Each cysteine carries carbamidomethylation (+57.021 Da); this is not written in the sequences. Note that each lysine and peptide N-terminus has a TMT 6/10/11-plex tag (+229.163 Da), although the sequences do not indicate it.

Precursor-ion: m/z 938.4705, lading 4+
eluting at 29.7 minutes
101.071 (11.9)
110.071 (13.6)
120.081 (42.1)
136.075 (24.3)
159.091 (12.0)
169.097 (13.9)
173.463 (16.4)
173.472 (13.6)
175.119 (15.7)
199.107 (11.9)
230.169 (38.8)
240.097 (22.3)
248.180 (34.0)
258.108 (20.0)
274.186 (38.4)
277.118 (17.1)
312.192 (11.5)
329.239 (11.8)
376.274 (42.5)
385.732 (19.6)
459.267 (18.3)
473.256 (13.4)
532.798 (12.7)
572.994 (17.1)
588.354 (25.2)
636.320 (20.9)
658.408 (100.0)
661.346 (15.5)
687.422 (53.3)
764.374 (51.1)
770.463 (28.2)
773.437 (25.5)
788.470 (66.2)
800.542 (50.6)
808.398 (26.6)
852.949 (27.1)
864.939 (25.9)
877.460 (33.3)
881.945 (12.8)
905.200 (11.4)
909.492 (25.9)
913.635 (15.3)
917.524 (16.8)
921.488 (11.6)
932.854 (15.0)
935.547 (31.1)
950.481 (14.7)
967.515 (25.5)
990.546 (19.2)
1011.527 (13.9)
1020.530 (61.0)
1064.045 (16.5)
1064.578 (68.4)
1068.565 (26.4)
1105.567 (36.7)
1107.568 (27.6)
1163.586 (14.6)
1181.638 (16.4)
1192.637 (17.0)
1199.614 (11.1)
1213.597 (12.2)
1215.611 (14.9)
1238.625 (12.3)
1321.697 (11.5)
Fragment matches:
ion	m/z
y(1) +K	376.274
y(4) +PNA	658.408
y(5) +D	773.437
y(7) +GH	967.515
y(8) +T	1068.565
y(9) +I	1181.638
y(12)^2 +TW[Dioxidation]D	808.398
y(13)^2 +I	864.939
y(14)^2 +I	921.488
y(16)^2 +PT	1020.530
y(17)^2 +S	1064.045
y(18)^2 +S	1107.568
y(20)^2 +SE	1215.611
b(1) +V	329.239
b(4) +TGT	588.354
b(5) +V	687.422
b(6) +T	788.470
b(7) +F	935.547
b(8) +E	1064.578
b(9) +Q	1192.637
b(10) +E	1321.697
y(7)-NH3	950.481
y(16)-H2O^2	1011.527
y(19)-NH3^2	1163.586
b(6)-H2O	770.463
b(7)-H2O	917.524
int. PT	199.107
int. EQ-H2O	240.097
int. EQ	258.108
int. FE	277.118
int. PTI	312.192
immonium Q	101.071
immonium H	110.071
immonium F	120.081
immonium W	159.091
intact tag	230.169
Rank 1: VTGTVTFEQESESSPTIITW[Dioxidation]DITGHDPNAK
How sure: 85%
Elemental formula: C158[13C]8H258N38[15N]2O58 | Error: -4.0 ppm | Explained intensity: 62% | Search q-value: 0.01 | From protein: Superoxide dismutase [Cu-Zn] (CTHT_0013440, G0S1F8) | Neutral mass: 3749.853 Da

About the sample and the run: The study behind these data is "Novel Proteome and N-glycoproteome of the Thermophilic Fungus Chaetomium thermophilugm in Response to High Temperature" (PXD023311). Material from Thermochaetoides thermophila was analysed. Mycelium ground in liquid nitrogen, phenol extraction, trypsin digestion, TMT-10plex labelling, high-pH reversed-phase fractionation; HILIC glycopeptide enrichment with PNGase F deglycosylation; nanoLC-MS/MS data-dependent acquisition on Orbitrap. Experimental condition: strain: CGMCC 3.17990; material: mycelium; medium: CCM medium; time: 3 days growth; temperature: 30, 50 and 55 °C mixed in one TMT set; fraction: 14. Protein digestion was performed with trypsin. MS instrument: Q Exactive Plus | fragmentation: HCD.